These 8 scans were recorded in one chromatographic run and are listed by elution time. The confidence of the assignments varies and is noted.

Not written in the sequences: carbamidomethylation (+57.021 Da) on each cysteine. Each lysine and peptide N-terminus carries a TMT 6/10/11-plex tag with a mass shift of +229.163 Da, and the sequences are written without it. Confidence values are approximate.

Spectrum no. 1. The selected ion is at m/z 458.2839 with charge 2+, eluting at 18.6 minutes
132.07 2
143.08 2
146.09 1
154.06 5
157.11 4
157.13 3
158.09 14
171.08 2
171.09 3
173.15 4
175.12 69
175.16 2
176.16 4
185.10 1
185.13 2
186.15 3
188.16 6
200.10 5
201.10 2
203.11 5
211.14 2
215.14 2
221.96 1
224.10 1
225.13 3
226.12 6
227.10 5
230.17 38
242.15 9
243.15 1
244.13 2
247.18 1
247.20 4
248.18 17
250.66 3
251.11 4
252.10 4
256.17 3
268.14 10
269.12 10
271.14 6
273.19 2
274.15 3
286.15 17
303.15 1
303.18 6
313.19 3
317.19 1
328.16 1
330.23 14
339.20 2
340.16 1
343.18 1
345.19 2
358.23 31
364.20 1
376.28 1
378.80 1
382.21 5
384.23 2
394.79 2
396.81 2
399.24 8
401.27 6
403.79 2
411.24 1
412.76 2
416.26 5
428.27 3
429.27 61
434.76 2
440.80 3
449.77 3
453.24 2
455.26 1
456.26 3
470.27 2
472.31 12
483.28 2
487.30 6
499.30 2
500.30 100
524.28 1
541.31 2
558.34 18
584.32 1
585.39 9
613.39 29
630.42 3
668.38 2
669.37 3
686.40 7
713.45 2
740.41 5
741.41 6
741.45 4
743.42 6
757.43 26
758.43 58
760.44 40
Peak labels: 175.12 y1 +R, 317.19 y3 +AA, 416.26 y4 +V, 487.30 y5 +A, 558.34 y6 +A, 358.23 b1 +Q, 429.27 b2 +A, 500.30 b3 +A, 741.45 b6 +VAA, 157.11 y1-H2O, 158.09 y1-NH3, 399.24 y4-NH3, 470.27 y5-NH3, 541.31 y6-NH3, 483.28 b3-NH3, 330.23 a1, 401.27 a2, 472.31 a3, 713.45 a6, 449.77 precursor-NH3^2, 143.08 internal AA, 242.15 internal AAV, 313.19 internal AAVA, 230.17 whole tag
Candidates:
1. QAAVAAR, probability 0.40

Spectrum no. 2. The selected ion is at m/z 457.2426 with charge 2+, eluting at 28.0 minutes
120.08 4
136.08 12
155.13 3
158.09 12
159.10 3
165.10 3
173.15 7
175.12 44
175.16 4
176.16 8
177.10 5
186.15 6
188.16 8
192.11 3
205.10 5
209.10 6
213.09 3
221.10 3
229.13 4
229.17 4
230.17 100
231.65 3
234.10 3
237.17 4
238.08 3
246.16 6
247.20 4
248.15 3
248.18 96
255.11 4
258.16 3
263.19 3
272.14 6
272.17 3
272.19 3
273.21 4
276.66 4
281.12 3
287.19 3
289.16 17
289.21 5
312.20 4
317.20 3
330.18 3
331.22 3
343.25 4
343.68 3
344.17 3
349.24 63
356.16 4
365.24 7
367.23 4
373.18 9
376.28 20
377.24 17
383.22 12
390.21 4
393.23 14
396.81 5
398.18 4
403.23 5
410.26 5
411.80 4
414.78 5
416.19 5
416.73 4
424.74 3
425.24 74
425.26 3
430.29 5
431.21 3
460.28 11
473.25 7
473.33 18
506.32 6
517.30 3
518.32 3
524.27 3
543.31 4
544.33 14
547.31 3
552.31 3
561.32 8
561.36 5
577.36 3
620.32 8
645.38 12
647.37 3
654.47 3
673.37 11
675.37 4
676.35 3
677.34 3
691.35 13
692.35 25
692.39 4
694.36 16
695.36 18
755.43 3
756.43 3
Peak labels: no ion series assigned
Candidates: no confident match

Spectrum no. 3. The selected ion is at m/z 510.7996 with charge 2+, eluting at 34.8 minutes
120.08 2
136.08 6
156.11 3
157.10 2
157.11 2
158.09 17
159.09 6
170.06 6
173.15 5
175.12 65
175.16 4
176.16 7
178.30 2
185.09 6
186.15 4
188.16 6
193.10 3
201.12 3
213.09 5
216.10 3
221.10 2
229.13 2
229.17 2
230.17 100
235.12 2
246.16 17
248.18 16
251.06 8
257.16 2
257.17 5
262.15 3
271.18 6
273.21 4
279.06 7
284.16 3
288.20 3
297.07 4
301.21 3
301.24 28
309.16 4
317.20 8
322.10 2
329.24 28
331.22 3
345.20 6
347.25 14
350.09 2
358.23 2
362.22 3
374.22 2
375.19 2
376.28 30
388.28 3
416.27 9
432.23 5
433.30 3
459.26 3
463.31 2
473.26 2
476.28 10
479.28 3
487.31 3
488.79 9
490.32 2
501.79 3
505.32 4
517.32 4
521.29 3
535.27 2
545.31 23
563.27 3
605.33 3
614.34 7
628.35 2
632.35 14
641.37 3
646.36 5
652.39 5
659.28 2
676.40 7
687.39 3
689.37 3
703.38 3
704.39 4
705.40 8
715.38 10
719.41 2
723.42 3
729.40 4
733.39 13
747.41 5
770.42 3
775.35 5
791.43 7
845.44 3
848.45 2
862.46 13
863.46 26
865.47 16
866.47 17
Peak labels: 175.12 y1 +R, 288.20 y2 +L, 476.28 y4 +ST, 605.33 y5 +E, 704.39 y6 +V, 317.20 b1 +S, 416.27 b2 +V, 545.31 b3 +E, 632.35 b4 +S, 733.39 b5 +T, 157.11 y1-H2O, 158.09 y1-NH3, 271.18 y2-NH3, 459.26 y4-NH3, 614.34 b4-H2O, 715.38 b5-H2O, 388.28 a2, 517.32 a3, 705.40 a5, 501.79 precursor-H2O^2, 230.17 whole tag
Candidates:
1. SVESTLR, probability 0.75

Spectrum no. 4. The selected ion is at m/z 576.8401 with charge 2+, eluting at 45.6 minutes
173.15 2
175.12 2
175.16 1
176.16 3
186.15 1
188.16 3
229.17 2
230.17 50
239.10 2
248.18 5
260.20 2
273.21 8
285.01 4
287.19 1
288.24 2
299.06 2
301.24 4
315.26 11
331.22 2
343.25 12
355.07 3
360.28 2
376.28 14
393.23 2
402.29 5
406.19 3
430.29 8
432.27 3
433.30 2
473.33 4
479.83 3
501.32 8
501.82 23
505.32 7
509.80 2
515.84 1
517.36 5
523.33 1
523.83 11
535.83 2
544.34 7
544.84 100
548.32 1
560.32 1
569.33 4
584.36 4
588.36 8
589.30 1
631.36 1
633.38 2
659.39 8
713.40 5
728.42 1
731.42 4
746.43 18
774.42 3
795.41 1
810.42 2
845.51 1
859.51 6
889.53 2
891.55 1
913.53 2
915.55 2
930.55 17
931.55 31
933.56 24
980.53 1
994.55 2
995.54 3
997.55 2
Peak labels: 175.12 y1 +R, 331.22 y2 +R, 810.42 y7, 343.25 b1 +I, 501.32 b3 +GT, 588.36 b4 +S, 315.26 a1, 473.33 a3, 230.17 whole tag
Candidates:
1. IGTSSFRR, probability 0.50

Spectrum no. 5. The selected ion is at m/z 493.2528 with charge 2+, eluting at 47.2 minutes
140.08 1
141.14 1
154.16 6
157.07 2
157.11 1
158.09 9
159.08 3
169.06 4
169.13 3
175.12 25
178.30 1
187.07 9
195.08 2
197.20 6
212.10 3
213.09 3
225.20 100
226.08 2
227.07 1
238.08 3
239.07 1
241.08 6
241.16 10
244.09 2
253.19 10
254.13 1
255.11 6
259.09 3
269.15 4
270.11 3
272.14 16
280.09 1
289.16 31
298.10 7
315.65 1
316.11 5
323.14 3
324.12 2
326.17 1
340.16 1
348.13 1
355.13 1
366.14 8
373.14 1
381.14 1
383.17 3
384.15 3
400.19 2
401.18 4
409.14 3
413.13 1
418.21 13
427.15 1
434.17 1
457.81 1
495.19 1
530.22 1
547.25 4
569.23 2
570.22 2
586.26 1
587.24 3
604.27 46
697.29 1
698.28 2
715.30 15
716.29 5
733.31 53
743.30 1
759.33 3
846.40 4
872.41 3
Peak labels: no ion series assigned
Candidates: unassigned

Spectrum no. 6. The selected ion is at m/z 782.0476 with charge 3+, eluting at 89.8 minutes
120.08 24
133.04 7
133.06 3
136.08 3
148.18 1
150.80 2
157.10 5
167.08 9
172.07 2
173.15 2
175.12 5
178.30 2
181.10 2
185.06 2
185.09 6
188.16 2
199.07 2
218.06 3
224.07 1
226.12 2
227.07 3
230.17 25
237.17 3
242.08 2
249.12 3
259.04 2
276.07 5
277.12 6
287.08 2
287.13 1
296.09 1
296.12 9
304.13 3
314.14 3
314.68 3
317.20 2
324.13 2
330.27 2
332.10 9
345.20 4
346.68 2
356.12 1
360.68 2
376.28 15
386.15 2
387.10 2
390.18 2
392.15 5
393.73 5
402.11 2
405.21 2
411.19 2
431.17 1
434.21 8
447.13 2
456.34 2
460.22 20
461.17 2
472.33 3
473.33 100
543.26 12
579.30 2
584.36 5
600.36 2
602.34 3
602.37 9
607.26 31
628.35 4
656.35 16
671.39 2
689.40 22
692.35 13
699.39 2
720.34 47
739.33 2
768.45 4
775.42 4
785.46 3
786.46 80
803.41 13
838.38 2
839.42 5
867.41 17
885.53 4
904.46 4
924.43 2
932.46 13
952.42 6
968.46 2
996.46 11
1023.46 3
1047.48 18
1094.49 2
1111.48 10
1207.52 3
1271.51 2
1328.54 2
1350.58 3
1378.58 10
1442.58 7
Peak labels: no ion series assigned
Candidates: no confident match
Some peaks fit a peptide that may have been co-isolated: YEGSGDGGAAAQSLYIANHAY [z=3] - 390.18 y3, 579.30 b3, 838.38 b6, 952.42 b8, 1023.46 b9, 1094.49 b10

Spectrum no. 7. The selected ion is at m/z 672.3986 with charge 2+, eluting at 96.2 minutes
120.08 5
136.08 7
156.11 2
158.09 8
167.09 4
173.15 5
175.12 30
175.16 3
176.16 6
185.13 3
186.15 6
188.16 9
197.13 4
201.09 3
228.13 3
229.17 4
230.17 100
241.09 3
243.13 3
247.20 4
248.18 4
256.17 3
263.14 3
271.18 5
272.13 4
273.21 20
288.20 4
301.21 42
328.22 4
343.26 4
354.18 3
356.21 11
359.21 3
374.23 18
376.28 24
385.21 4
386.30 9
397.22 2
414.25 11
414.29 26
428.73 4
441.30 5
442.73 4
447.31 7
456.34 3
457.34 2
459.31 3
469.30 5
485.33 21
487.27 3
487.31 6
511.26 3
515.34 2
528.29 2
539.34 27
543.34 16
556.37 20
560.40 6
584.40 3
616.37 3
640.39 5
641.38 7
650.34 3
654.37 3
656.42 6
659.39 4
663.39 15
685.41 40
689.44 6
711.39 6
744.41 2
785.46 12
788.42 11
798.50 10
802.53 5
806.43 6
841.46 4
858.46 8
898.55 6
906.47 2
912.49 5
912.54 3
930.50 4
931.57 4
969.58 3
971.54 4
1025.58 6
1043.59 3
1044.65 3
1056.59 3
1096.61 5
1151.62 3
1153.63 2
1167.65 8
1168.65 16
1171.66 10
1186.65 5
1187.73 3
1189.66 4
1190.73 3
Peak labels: no ion series assigned
Candidates: unassigned

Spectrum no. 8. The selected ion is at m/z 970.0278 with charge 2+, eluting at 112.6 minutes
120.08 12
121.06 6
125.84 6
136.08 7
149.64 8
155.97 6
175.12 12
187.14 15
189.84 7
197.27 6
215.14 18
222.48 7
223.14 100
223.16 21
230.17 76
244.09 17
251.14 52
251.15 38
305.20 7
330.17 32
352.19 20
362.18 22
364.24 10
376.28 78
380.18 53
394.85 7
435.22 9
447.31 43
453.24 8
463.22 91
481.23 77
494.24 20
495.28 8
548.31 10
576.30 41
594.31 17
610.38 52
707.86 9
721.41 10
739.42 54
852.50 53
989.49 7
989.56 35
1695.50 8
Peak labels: no ion series assigned
Candidates: no confident match

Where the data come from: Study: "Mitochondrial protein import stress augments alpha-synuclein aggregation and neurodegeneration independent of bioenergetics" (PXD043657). Sample organism: Mus musculus. The sample: material: spinal cord, Triton X-100 insoluble fraction; extract: 0.5% Triton X-100 insoluble fraction. Digestion enzyme: trypsin. Mass spectrometer used: Orbitrap Fusion Lumos.